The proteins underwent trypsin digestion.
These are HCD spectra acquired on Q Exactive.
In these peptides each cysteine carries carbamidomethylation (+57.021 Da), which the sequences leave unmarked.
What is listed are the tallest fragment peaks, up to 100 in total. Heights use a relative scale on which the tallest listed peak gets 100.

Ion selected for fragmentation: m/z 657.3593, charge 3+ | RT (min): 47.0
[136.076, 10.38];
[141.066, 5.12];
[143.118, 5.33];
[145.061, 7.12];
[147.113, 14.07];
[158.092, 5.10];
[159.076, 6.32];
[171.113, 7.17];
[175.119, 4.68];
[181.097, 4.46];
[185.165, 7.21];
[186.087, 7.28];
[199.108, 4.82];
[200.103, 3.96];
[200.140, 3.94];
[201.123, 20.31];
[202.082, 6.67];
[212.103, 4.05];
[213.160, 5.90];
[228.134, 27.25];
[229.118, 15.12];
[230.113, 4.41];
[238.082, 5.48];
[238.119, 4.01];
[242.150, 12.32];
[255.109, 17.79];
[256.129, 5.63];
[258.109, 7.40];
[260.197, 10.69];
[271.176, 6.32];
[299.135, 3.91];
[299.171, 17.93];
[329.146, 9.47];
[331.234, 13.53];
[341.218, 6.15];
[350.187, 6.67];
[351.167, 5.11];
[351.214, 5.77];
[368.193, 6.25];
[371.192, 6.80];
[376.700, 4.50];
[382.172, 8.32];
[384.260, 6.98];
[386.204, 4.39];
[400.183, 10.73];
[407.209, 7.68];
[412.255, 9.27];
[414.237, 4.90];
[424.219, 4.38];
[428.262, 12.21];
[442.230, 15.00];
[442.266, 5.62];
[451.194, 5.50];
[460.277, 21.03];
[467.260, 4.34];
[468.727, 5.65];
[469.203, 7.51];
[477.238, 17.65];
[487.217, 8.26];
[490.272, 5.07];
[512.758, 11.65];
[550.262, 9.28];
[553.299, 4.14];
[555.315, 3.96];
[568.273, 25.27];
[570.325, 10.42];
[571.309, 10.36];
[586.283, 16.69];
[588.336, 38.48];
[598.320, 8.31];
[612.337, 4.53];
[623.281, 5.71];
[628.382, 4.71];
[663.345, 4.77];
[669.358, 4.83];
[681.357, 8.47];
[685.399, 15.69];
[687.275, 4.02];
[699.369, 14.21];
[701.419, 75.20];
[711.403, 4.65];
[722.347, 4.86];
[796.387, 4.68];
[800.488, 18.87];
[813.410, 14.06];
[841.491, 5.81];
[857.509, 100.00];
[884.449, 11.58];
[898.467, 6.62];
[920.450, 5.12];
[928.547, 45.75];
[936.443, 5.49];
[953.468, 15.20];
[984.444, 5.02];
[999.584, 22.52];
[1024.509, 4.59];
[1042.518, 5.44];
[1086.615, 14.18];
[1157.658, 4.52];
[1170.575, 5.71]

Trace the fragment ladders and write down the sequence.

The precursor, m/z 657.3593 with charge state 3+, has neutral mass 1969.056 Da.

The y series goes from the C-terminus, and its starting value is water plus a proton (19.018):
y1 147.113: +128.095 = K
y2 260.197: +113.084 = L/I
y3 331.234: +71.037 = A
y4 460.277: +129.043 = E
y5 588.336: +128.059 = Q
y6 701.419: +113.083 = L/I
y7 800.488: +99.069 = V
y8 857.509: +57.021 = G
y9 928.547: +71.038 = A
y10 999.584: +71.037 = A
y11 1086.615: +87.031 = S
y12 1157.658: +71.043 = A
Last y ion to whole peptide (MH+): 812.41 = a gap (residues unknown)

Take a proton (1.007) as the start and read the b series from the N-terminus:
b2 145.061: +144.054 = a gap that may be G + S (this step gives no order)
b3 202.082: +57.021 = G
b4 299.135: +97.053 = P
b5 400.183: +101.048 = T
b6 487.217: +87.034 = S
b7 586.283: +99.066 = V
b8 699.369: +113.086 = L/I
b9 813.410: +114.041 = N
b10 884.449: +71.039 = A
b12 1042.518: +158.069 = a gap that may be A + S, or G + T (this step gives no order)
b ion 1170.575: +128.057 = a gap that may be Q, or A + G (this step gives no order)

What the steps support is {144.054}GPTSVLNASAAGVLQEALK; they leave the rest open. Mass does not tell L from I, so L stands for either.

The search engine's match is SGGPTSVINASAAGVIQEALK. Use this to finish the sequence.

The gap of 144.054 is SG, calculated 144.053.
Whole peptide: calculated 1969.048 Da, measured 1969.056.

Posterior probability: 99%
Identified fragments: 147.113 y1 | 260.197 y2 | 331.234 y3 | 460.277 y4 | 588.336 y5 | 701.419 y6 | 351.214 y6 2+ | 800.488 y7 | 857.509 y8 | 928.547 y9 | 999.584 y10 | 1086.615 y11 | 1157.658 y12 | 145.061 b2 | 202.082 b3 | 299.135 b4 | 400.183 b5 | 487.217 b6 | 586.283 b7 | 699.369 b8 | 813.410 b9 | 884.449 b10 | 1042.518 b12 | 1170.575 b14 | 442.266 y4-H2O | 570.325 y5-H2O | 571.309 y5-NH3 | 382.172 b5-H2O | 469.203 b6-H2O | 568.273 b7-H2O | 681.357 b8-H2O | 796.387 b9-NH3 | 953.468 b11-H2O | 1024.509 b12-H2O | 141.066 int(AS-H2O) | 158.092 int(NA-CO) | 159.076 int(AS) | 171.113 int(PT-CO) | 181.097 int(PT-H2O) | 185.165 int(VI-CO) | 186.087 int(NA) | 199.108 int(PT) | 200.103 int(AAG) | 200.140 int(IN-CO) | 212.103 int(GGP) | 213.160 int(VI) | 228.134 int(IN) | 230.113 int(ASA) | 238.119 int(GPT-H2O) | 242.150 int(IQ) | 256.129 int(GPT) | 258.109 int(QE) | 299.171 int(INA) | 329.146 int(QEA) | 341.218 int(VIQ) | 371.192 int(IQE) | 386.204 int(INAS) | 414.237 int(SVIN) | 442.230 int(IQEA) | 612.337 int(PTSVIN)